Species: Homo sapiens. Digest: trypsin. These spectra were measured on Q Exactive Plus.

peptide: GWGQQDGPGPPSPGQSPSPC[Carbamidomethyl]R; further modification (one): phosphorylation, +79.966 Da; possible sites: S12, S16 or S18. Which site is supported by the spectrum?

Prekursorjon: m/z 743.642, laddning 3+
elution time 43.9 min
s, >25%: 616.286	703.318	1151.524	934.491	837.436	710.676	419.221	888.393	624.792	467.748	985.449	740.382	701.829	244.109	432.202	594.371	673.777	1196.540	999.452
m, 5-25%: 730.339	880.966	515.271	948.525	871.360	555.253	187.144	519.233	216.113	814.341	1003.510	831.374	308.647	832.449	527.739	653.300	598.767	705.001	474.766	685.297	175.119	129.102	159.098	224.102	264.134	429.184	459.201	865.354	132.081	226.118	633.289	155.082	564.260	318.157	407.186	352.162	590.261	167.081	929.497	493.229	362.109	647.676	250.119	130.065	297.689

It is on S12, making the peptide GWGQQDGPGPPS[Phospho]PGQSPSPC[Carbamidomethyl]R. Judged by y6 at 703.318, y8 at 888.393 and y9 at 985.449, the fit is to S12 and not to S16. Fits S12, not S18: y5 at 616.286, y6 at 703.318 and y8 at 888.393.

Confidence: 0.99
Matched peaks: int GP (155.08), y1 (175.12), a2 (216.11), b2 (244.11), y5(2+) (308.65), y6(2+) (352.16), int PPS[Phospho] (362.11), y7-H2O(2+) (407.19), b4 (429.18), y3 (432.20), y9(2+) (493.23), y4 (519.23), y10-H3PO4(2+) (527.74), y5 (616.29), y12-H3PO4(2+) (624.79), y13-H3PO4(2+) (653.30), y12(2+) (673.78), y14-H3PO4(2+) (701.83), y6 (703.32), y15-H3PO4(2+) (730.34), y7-NH3 (814.34), y7 (831.37), b9-H2O (865.35), y8 (888.39), y9 (985.45), y11-H3PO4 (1151.52)